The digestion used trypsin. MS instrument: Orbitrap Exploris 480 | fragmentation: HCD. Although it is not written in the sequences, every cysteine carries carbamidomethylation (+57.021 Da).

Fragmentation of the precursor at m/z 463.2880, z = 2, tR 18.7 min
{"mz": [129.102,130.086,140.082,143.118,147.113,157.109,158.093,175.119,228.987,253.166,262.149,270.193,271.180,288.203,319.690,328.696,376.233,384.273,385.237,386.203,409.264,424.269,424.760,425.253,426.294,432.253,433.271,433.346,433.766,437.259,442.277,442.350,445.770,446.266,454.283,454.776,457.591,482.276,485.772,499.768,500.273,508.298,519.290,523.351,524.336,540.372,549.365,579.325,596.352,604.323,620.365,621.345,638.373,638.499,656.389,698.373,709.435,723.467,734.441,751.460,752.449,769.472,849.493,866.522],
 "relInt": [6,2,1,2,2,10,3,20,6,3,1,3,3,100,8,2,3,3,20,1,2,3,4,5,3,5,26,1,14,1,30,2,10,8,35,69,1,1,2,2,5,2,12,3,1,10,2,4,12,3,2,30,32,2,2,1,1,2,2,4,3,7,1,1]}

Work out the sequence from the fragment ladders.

A precursor at m/z 463.2880 with charge 2+ means a neutral mass of 924.561 Da.

Beginning at water plus a proton (19.018), read the y ions from the C-terminus:
y1 175.119: +156.101 = R
y2 288.203: +113.084 = L/I
y ion 656.389: +368.186 = an unread stretch
y ion 769.472: +113.083 = L/I
Last y ion to MH+: 156.10 = R

b ions, from the N-terminus, starting at a proton (1.007):
b2 270.193: +269.186 = a gap that may be L/I + R (this step gives no order)
b3 426.294: +156.101 = R
b4 523.351: +97.057 = P
b5 638.373: +115.022 = D
b6 751.460: +113.087 = L/I
How far from the last b ion to MH+ minus water? 156.10 = R

Calculated mass 924.562 Da; matched peptide RLRPDLR. The mass differences alone cannot distinguish L from I.

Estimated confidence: 99%
What each peak is: 175.119: y1+, 288.203: y2+, 656.389: y5+, 328.696: y5++, 769.472: y6+, 385.237: y6++, 270.193: b2+, 426.294: b3+, 523.351: b4+, 638.373: b5+, 319.690: b5++, 751.460: b6+, 376.233: b6++, 157.109: y1-H2O+, 158.093: y1-NH3+, 271.180: y2-NH3+, 386.203: y3-NH3+, 482.276: y4-H2O+, 752.449: y6-NH3+, 253.166: b2-NH3+, 409.264: b3-NH3+, 620.365: b5-H2O+, 621.345: b5-NH3+, 723.467: a6+, 454.283: prec-H2O++, 454.776: prec-NH3++